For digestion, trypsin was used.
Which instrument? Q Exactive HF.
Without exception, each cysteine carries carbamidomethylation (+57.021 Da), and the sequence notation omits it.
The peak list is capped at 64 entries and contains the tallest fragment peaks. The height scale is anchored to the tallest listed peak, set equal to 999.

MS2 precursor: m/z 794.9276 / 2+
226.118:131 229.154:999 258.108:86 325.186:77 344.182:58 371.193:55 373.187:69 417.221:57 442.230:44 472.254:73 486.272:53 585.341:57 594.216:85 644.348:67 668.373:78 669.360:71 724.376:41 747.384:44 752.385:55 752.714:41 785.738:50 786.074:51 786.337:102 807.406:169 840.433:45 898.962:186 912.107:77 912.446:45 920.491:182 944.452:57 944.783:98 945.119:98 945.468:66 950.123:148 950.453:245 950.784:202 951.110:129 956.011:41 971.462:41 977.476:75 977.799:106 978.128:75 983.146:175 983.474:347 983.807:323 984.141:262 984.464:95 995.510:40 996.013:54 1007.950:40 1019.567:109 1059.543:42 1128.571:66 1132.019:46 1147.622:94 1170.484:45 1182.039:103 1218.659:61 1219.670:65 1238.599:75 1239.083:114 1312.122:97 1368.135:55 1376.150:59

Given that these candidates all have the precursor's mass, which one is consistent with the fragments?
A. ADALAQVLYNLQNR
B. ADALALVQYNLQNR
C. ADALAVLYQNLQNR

The answer is A. Compare the matched b and y ions: 12 for A, 9 for B and 8 for C.

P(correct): 0.99
Labelled peaks:
b3 258.11
b4 371.19
y3 417.22
b5 442.23
y5 644.35
b7 669.36
y6 807.41
y7 920.49
y8 1019.57
b10 1059.54
y9 1147.62
y10 1218.66
y10+i 1219.67